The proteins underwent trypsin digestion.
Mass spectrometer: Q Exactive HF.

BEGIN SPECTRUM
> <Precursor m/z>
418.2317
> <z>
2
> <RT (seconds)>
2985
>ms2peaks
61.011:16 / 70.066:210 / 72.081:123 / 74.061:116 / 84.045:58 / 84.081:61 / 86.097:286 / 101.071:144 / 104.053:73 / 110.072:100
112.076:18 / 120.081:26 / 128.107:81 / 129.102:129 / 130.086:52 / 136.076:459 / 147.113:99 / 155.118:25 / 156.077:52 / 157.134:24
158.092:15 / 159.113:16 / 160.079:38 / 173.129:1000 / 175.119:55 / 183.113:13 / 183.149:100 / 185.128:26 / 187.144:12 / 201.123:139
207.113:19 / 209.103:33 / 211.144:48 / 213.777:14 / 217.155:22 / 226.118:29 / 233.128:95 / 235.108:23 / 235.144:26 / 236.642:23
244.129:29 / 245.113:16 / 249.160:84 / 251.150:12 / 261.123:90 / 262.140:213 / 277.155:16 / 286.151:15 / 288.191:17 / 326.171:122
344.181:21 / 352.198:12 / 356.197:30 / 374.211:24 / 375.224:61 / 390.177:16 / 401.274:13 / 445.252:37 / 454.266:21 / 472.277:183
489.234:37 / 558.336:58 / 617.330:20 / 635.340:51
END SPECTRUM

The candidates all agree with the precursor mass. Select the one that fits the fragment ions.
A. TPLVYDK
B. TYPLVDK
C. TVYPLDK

Answer: C
Matched b and y fragment ions: 2 for A, 2 for B and 7 for C.

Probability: 99%
Assigned peaks: 147.113 = y1 +K, 262.140 = y2 +D, 375.224 = y3 +L, 472.277 = y4 +P, 236.642 = y4^2, 635.340 = y5 +Y, 201.123 = b2 +TV, 129.102 = y1-H2O, 130.086 = y1-NH3, 244.129 = y2-H2O, 245.113 = y2-NH3, 454.266 = y4-H2O, 617.330 = y5-H2O, 183.113 = b2-H2O, 74.061 = a1, 173.129 = a2, 183.149 = internal PL-CO, 211.144 = internal PL, 233.128 = internal YP-CO, 261.123 = internal YP, 326.171 = internal PLD, 374.211 = internal YPL, 489.234 = internal YPLD, 70.066 = immonium P, 72.081 = immonium V, 84.081 = immonium K-NH3, 86.097 = immonium L/I, 136.076 = immonium Y